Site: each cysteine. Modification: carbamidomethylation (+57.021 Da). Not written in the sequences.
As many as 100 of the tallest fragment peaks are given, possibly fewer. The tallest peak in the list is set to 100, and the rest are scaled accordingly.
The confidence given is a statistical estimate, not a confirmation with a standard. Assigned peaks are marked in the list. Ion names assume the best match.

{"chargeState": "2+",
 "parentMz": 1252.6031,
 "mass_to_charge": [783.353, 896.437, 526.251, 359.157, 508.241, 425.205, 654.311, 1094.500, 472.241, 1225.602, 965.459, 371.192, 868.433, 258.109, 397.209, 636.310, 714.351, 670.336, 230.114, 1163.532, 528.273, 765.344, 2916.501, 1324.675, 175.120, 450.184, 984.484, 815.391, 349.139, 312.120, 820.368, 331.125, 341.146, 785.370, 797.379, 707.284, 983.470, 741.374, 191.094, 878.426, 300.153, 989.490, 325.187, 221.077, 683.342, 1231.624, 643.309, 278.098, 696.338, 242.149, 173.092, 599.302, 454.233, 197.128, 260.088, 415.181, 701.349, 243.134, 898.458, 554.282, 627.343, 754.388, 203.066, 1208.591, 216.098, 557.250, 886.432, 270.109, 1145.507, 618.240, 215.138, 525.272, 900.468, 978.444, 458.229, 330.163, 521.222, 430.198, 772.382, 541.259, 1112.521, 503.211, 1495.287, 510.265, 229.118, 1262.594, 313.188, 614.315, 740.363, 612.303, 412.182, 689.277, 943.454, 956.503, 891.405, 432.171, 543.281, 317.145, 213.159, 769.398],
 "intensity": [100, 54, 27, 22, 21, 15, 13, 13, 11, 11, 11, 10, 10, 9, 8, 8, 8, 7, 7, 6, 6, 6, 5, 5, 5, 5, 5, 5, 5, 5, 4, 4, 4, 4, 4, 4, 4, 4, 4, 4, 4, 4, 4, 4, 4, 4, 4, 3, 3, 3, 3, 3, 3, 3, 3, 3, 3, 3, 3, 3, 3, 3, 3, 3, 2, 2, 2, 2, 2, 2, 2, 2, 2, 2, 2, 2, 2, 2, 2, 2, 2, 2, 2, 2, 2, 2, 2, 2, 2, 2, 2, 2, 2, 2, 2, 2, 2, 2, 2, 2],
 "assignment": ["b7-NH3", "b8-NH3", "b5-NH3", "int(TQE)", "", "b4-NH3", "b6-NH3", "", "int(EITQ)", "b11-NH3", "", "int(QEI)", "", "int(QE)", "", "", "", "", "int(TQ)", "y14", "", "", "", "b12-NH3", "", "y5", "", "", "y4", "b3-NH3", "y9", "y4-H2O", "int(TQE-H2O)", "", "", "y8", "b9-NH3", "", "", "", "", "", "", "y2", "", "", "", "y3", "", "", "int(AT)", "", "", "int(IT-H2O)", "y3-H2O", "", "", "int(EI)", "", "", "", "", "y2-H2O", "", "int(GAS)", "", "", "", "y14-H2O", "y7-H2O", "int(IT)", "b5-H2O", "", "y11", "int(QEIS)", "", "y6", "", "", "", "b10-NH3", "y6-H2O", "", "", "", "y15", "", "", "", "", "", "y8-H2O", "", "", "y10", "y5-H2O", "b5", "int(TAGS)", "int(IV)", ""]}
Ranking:
#1 QAEITQEISEIVGGASALADATAGSD | highly likely, 90%
PTMs: none
Calculated mass: 2503.1926 Da
Share of listed intensity explained: 62%
Bonds covered: 12 of 25
Source protein: ATP synthase gamma chain (atpG, A0ABY3YY62)
Position in protein: 281-306
Taxon: Streptomyces rimosus
Neutral mass: 2503.192 Da
Order not fixed by the main ion series: Q1-T5, Q6-I11, G13-A15, A19-D20, S25-D26

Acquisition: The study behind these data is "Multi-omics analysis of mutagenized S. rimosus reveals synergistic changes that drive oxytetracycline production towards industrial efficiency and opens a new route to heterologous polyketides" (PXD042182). Sample from Streptomyces rimosus subsp. rimosus. Enzymatic digestion was performed using trypsin. Instrument | Q Exactive HF. Fragment m/z values are singly charged equivalents where a charge could be assigned, and as recorded otherwise.